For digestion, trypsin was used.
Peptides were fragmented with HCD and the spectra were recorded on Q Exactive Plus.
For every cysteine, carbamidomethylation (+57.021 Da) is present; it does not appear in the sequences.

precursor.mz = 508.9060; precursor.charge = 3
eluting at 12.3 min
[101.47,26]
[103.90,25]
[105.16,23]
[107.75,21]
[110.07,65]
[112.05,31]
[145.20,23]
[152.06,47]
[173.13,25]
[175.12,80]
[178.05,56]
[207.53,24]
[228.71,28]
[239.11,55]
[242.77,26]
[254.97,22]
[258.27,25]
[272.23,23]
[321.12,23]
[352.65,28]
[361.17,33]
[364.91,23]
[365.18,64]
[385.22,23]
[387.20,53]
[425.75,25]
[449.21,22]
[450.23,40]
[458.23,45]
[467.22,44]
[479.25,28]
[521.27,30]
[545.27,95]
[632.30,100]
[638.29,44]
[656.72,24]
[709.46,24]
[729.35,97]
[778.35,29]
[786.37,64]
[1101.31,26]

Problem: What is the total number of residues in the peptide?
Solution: It contains 15 residues.

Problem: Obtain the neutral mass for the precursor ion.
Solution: It is 1523.696 Da, since (m/z − 1.00728) × 3 gives that value.

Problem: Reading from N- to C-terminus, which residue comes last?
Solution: Arginine (R).

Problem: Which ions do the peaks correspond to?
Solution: 175.12 (y1 +R) | 387.20 (y3 +PD) | 458.23 (y4 +A) | 545.27 (y5 +S) | 632.30 (y6 +S) | 729.35 (y7 +P) | 365.18 (y7++) | 786.37 (y8 +G) | 239.11 (b2 +HT) | 467.22 (b4 +VE) | 638.29 (b6 +NG) | 449.21 (b4-H2O) | 361.17 (b7-H2O++) | 778.35 (b8-H2O) | 110.07 (imm H)

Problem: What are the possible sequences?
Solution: HTVENGTGPSSAPDR
Estimated confidence: firm, 99%
Also possible: none

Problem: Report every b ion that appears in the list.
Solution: b2, b4 and b6.

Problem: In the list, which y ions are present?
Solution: y1, y3, y4, y5, y6, y7 and y8.